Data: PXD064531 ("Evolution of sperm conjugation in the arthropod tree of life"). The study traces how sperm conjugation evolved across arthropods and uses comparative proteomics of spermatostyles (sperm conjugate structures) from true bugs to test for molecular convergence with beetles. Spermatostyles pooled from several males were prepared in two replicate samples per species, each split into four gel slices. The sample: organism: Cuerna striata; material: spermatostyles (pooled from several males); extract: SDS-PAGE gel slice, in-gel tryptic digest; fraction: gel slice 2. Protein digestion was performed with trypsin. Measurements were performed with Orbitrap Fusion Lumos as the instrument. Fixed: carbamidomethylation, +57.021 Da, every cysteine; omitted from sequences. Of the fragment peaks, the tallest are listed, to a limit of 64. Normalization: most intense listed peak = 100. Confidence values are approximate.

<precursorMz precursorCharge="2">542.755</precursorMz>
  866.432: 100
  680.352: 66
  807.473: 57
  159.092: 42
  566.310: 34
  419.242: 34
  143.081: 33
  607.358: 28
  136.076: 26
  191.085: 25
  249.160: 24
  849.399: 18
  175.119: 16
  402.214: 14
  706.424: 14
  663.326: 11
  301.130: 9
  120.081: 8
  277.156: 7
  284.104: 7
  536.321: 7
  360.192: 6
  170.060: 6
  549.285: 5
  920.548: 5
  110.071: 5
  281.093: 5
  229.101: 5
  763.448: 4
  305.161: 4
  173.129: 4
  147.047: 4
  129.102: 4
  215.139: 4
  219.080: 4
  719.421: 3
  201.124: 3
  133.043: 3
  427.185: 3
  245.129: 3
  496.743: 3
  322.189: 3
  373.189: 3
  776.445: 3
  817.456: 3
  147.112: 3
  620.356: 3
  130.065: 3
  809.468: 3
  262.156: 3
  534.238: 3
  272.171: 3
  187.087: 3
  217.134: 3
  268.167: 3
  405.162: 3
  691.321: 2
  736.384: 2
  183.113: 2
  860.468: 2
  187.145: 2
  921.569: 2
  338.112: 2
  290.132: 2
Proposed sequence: SMWNFPFR
Assignment confidence: 99%
PTMs: none | Chemical formula: C52H69N13O11S | Calculated monoisotopic mass: 1083.4960 Da | Explained intensity: 56% | Bonds covered: 6 of 7 | Source protein: Galactose mutarotase (g.3643, A0A1B6GSJ5) | Residues the ladder does not order: S1-M2
What each peak is: {"175.119": "y1", "322.189": "y2", "419.242": "y3", "566.310": "y4", "680.352": "y5", "866.432": "y6", "219.080": "b2", "405.162": "b3", "305.161": "y2-17", "402.214": "y3-17", "549.285": "y4-17", "663.326": "y5-17", "849.399": "y6-17", "191.085": "a2", "534.238": "prec-17^2", "217.134": "int(FP-28)", "245.129": "int(FP)", "301.130": "int(WN)", "120.081": "Imm-F", "159.092": "Imm-W"}
Likely co-fragmented peptide: YLTVATIFR/2 at m/z 542.31, with b2 277.156, y4 536.321, y5 607.358, y6 706.424, y7 807.473